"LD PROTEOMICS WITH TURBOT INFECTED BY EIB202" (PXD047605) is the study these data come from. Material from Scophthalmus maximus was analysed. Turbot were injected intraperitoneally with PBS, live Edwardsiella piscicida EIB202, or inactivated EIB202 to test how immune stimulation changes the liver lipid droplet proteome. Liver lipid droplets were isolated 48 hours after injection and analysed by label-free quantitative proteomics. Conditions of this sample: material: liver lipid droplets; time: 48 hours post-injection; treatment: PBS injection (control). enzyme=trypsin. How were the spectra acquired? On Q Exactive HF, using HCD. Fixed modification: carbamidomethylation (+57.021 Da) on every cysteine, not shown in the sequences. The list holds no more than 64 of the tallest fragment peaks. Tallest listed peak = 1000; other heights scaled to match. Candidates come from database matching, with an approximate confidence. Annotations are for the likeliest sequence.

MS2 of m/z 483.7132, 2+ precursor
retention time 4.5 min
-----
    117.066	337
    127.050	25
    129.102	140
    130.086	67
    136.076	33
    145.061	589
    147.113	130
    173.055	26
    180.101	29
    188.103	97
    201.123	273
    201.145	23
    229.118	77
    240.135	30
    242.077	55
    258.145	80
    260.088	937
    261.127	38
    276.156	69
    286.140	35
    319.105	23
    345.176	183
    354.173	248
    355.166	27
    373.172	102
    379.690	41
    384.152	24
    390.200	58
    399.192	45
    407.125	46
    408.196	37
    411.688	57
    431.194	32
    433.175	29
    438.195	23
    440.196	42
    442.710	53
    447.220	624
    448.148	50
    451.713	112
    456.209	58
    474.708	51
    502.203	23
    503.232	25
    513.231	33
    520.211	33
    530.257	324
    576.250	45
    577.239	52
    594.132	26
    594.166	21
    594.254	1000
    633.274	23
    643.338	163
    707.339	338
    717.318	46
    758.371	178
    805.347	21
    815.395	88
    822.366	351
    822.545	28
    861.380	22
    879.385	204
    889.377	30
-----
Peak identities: 147.113 y1; 276.156 y2; 390.200 y3; 447.220 y4; 594.254 y5; 707.339 y6; 354.173 y6 2+; 822.366 y7; 411.688 y7 2+; 879.385 y8; 440.196 y8 2+; 145.061 b2; 260.088 b3; 373.172 b4; 520.211 b5; 129.102 y1-H2O; 130.086 y1-NH3; 258.145 y2-H2O; 530.257 y5-CH4SO; 576.250 y5-H2O; 643.338 y6-CH4SO; 758.371 y7-CH4SO; 805.347 y7-NH3; 379.690 y7-CH4SO 2+; 815.395 y8-CH4SO; 861.380 y8-H2O; 408.196 y8-CH4SO 2+; 431.194 y8-H2O 2+; 127.050 b2-H2O; 242.077 b3-H2O; 456.209 b5-CH4SO; 513.231 b6-CH4SO; 117.066 a2; 345.176 a4; 451.713 precursor-CH4SO 2+; 474.708 precursor-H2O 2+; 173.055 internal-GD; 201.123 internal-DI-CO; 229.118 internal-DI; 261.127 internal-IM(ox); 286.140 internal-GDI; 319.105 internal-M(ox)GN; 433.175 internal-GDIM(ox); 448.148 internal-M(ox)GNE
Sequence: SGDIM(ox)GNEK (confident, 99%)
Mods: oxidation on M5
Elemental formula: C37H63N11O17S
Calculated mass: 965.4124 Da
Mass error: -0.6 ppm
Matched intensity: 91%
Backbone bonds with an ion: 8 of 8
Precursor neutral mass: 965.412 Da
Order not fixed by the main ion series: none